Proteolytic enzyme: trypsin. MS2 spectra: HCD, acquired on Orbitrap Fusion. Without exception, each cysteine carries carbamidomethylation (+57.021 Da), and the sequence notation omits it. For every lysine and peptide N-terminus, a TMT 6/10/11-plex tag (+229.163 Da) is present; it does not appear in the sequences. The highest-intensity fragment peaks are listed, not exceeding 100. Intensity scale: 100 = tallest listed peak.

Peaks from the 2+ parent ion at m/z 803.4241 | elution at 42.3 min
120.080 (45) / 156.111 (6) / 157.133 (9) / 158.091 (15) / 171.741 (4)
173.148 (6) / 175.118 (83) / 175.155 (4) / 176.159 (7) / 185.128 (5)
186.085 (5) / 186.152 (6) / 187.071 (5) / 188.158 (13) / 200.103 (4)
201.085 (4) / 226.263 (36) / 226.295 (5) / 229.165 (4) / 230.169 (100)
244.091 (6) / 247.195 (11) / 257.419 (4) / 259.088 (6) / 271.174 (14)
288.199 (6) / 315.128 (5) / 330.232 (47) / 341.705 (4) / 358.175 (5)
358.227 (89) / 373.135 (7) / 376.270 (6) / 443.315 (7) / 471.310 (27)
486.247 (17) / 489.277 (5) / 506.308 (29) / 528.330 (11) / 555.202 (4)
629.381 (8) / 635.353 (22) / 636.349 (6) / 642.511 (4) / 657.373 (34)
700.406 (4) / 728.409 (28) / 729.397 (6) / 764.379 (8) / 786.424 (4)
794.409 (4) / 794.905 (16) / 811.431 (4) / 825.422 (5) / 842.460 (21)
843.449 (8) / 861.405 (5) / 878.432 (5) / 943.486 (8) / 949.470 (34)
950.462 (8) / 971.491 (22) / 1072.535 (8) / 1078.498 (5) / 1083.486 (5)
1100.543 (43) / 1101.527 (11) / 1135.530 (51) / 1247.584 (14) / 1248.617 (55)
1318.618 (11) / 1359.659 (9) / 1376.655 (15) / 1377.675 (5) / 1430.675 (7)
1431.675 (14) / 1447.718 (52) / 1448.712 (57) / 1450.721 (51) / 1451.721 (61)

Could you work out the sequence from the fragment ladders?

Neutral mass 1604.834 Da (precursor m/z 803.4241, 2+).

y-ion series, C-terminus onward, starting at 19.018 (water plus a proton):
y1 175.118: +156.100 = R
y2 288.199: +113.081 = L/I
y4 506.308: +218.109 = perhaps A + F (order unknown)
y5 635.353: +129.045 = E
y6 764.379: +129.026 = E
y7 878.432: +114.053 = N
y8 949.470: +71.038 = A
y9 1078.498: +129.028 = E
y10 1135.530: +57.032 = G
y11 1248.617: +113.087 = L/I
Mass difference, last y ion to MH+: 357.22 = Q with the terminal +229.16

Reading from the N-terminal end, the b series starts at a proton (1.007):
b1 358.227: +357.220 = Q with the terminal +229.16
b2 471.310: +113.083 = L/I
b3 528.330: +57.020 = G
b4 657.373: +129.043 = E
b5 728.409: +71.036 = A
b6 842.460: +114.051 = N
b7 971.491: +129.031 = E
b8 1100.543: +129.052 = E

Putting the steps together: QLGEANEE[218.109 Da]LR. This is not a full sequence. Each L may be isoleucine.

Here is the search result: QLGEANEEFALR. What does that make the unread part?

FA accounts for the 218.109 gap (calc. 218.106).
Calculated mass 1604.836 Da; observed 1604.834 Da.

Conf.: very high
Annotation:
ion	m/z
tag ion	230.169
b1	358.227
y1	175.118
y11	1248.617
y10	1135.530
a1	330.232
F immonium	120.080
b8	1100.543
y8	949.470
b4	657.373
y4	506.308
b5	728.409
b2	471.310
y5	635.353
b7	971.491
b6	842.460
parent-NH3 2+	794.905
y1-NH3	158.091
y2-NH3	271.174
b3	528.330
int AL-CO	157.133
y6	764.379
a4	629.381
a8	1072.535
a2	443.315
int NEE	373.135
y2	288.199
int NE	244.091
int AL	185.128
int AN	186.085
y9	1078.498
y7	878.432
int EAN	315.128
y4-NH3	489.277
int GE	187.071
y7-NH3	861.405
b6-NH3	825.422
int EA	201.085
parent-H2O 2+	794.409